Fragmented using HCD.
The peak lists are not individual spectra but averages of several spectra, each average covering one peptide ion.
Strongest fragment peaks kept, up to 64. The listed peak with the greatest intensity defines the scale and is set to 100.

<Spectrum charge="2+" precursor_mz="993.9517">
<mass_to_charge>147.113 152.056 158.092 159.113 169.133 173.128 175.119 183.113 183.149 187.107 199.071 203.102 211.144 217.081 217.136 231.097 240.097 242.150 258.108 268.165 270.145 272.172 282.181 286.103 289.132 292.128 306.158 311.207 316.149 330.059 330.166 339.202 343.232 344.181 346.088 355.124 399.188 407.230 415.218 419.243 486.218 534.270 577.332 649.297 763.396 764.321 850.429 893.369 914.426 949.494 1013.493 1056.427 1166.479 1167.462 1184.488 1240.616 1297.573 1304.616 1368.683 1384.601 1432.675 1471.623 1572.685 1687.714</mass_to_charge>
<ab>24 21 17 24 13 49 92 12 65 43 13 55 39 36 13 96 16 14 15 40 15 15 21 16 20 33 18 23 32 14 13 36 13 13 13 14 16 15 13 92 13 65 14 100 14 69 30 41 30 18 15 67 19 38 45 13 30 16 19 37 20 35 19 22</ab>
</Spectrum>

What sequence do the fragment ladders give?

Precursor neutral mass is 1985.889 Da (m/z 993.9517, charge state 2+).

Reading the y ions from the C-terminus, with water plus a proton (19.018) as the start:
y1 175.119: +156.101 = R
y2 306.158: +131.039 = M
y3 419.243: +113.085 = L/I
y4 534.270: +115.027 = D
y5 649.297: +115.027 = D
y6 764.321: +115.024 = a mass that would fit D
y7 893.369: +129.048 = E
y8 1056.427: +163.058 = Y
y9 1184.488: +128.061 = Q
y10 1297.573: +113.085 = L/I
y11 1384.601: +87.028 = S
y12 1471.623: +87.022 = S
y13 1572.685: +101.062 = T
y14 1687.714: +115.029 = D
From: last y ion; to: whole peptide (MH+); difference: 299.18 = tentatively L/I + W, order unknown

b ladder, read from the N-terminal end, beginning with a proton (1.007):
b2 187.107: +186.100 = tentatively S + V, order unknown
b4 415.218: +228.111 = tentatively D + L/I, or E + V, or M + P, order unknown

Across the two ladders, b 187.107 to the complement of y 1687.714: 113.08 = L/I

Reading, N- to C-terminus: (186.100 Da)LDTSSLQYE(115.024 Da)DDLMR (unresolved stretches are given as masses). I and L are not distinguished.

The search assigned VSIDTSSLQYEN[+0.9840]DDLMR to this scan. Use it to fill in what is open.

- VS: calculated 186.100, observed 186.100
- N[+0.9840]: calculated 115.027, observed 115.024
Whole peptide: calculated 1985.889 Da, measured 1985.889.

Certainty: very strong
Ions assigned:
- 175.119: y1
- 306.158: y2
- 419.243: y3
- 534.270: y4
- 649.297: y5
- 764.321: y6
- 893.369: y7
- 1056.427: y8
- 1184.488: y9
- 1297.573: y10
- 1384.601: y11
- 1471.623: y12
- 1572.685: y13
- 1687.714: y14
- 187.107: b2
- 415.218: b4
- 158.092: y1-NH3
- 289.132: y2-NH3
- 1166.479: y9-H2O
- 1167.462: y9-NH3
- 282.181: b3-H2O
- 159.113: a2
- 199.071: int DT-H2O
- 217.081: int DT
- 242.150: int LQ
- 292.128: int QY
- 316.149: int SID
- 330.166: int IDT
- 346.088: int N[+0.9840]DD